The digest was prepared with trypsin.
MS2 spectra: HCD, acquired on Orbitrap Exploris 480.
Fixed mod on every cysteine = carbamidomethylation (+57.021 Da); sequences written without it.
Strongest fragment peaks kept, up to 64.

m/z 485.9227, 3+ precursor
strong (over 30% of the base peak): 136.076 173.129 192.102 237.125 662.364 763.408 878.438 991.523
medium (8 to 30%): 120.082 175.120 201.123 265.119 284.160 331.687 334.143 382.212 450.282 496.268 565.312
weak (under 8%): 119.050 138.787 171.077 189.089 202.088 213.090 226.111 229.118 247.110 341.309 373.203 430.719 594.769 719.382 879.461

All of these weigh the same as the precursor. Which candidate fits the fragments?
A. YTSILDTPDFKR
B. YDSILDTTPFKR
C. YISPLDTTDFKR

Answer: A, YTSILDTPDFKR. Counting the matched b and y ions gives 11 for A, 2 for B and 3 for C.

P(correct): 99%
Interpreted peaks: 120.08 immonium F; 136.08 immonium Y; 171.08 internal TS-H2O; 173.13 internal SI-CO; 175.12 y1; 189.09 internal TS; 201.12 internal SI; 213.09 internal PD; 229.12 internal LD; 237.13 a2; 247.11 b2-H2O; 265.12 b2; 331.69 y5++; 334.14 b3-H2O; 373.20 y6-H2O++; 382.21 y6++; 430.72 y7-H2O++; 450.28 y3; 496.27 y8++; 565.31 y4; 662.36 y5; 763.41 y6; 878.44 y7; 991.52 y8